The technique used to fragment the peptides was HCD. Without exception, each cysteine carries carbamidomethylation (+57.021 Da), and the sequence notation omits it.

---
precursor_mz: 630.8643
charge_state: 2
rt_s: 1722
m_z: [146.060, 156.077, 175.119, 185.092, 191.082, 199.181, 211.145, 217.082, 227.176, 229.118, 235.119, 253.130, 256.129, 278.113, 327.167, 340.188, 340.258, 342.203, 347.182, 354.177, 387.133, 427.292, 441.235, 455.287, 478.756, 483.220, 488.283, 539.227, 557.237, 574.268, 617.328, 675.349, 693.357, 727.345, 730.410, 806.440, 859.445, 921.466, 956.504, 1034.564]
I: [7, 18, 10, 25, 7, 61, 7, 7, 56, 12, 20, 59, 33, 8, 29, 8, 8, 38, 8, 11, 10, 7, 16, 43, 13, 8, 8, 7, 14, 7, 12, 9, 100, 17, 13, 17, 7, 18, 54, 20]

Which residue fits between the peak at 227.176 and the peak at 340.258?
The separation is 113.082, consistent with leucine or isoleucine (L/I) at residue mass 113.084.

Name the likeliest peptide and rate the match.
LLLDIPLQ[+0.9840]TPH
Conf.: 0.99

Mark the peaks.
156.077 y1 | 253.130 y2 | 354.177 y3 | 483.220 y4 | 693.357 y6 | 347.182 y6^2 | 806.440 y7 | 921.466 y8 | 227.176 b2 | 340.258 b3 | 455.287 b4 | 235.119 y2-H2O | 675.349 y6-H2O | 199.181 a2 | 427.292 a4 | 211.145 internal IP | 229.118 internal LD | 340.188 internal PLQ[+0.9840] | 342.203 internal LLD | 441.235 internal PLQ[+0.9840]T